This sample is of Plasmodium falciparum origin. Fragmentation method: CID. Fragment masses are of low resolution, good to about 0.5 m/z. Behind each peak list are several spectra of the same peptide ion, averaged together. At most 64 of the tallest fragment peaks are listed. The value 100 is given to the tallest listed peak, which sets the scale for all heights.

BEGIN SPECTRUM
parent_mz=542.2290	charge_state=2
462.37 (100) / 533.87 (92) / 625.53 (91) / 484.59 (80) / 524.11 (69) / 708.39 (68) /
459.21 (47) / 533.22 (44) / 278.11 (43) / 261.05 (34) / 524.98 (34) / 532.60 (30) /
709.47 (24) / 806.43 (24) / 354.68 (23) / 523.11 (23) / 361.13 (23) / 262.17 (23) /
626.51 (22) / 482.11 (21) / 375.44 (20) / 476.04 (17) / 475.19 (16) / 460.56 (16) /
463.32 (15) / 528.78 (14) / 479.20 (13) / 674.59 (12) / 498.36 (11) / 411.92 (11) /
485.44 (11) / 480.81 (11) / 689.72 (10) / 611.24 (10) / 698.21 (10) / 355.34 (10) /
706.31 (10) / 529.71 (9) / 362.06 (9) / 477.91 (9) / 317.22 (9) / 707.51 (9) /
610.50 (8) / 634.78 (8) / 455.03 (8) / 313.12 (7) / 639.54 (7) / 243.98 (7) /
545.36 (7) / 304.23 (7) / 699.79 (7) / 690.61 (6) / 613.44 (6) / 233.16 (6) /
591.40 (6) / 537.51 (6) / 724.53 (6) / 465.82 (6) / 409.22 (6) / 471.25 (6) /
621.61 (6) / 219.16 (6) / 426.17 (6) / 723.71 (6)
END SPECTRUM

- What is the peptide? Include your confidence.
  YNT[+79.9663]YSISR [near certain]

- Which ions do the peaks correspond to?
  278.11 = b2; 361.13 = b3-H3PO4; 375.44 = y3; 459.21 = b3; 462.37 = y4; 463.32 = y4 iso1; 533.22 = precursor-H2O²⁺; 611.24 = b5-H3PO4; 625.53 = y5; 626.51 = y5 iso1; 708.39 = y6-H3PO4; 709.47 = y6-H3PO4 iso1; 724.53 = b6-H3PO4; 806.43 = y6

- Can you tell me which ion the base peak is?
  m/z 462.37: y4, the last 4 residues (SISR), charge 1+.